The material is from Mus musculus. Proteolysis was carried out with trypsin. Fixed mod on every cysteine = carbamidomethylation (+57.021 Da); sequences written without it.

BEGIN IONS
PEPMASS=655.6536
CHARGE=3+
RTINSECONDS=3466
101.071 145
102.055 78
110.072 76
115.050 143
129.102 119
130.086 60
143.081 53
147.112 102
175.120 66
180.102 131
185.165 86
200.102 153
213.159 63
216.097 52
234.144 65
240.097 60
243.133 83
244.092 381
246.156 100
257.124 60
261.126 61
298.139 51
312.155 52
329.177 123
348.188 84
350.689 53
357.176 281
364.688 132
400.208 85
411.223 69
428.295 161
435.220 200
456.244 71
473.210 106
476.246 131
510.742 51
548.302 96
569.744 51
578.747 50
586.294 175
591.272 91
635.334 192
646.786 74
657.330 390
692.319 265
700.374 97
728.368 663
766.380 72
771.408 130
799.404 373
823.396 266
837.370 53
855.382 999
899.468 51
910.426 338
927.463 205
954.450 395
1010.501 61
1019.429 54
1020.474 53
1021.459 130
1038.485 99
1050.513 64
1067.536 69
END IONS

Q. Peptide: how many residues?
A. The peptide has 19 residues.

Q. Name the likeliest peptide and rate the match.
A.
1) NRSDIAAAQQSGMSLSNSK: 99%

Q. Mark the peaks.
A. 101.07 -> Imm-Q | 129.10 -> y1-H2O | 130.09 -> y1-NH3 | 143.08 -> int. AA | 147.11 -> y1 | 200.10 -> int. AQ | 216.10 -> int. QS | 234.14 -> y2 | 257.12 -> int. QQ | 348.19 -> y3 | 364.69 -> b7++ | 400.21 -> b8++ | 435.22 -> y4 | 473.21 -> b4 | 510.74 -> y10-H2O++ | 548.30 -> y5 | 586.29 -> b5 | 635.33 -> y6 | 657.33 -> b6 | 700.37 -> a7 | 728.37 -> b7 | 766.38 -> y7 | 771.41 -> a8 | 799.40 -> b8 | 823.40 -> y8 | 899.47 -> a9 | 910.43 -> y9 | 927.46 -> b9 | 1020.47 -> y10-H2O | 1021.46 -> y10-NH3 | 1038.49 -> y10

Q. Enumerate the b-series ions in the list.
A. b4, b5, b6, b7, b8 and b9.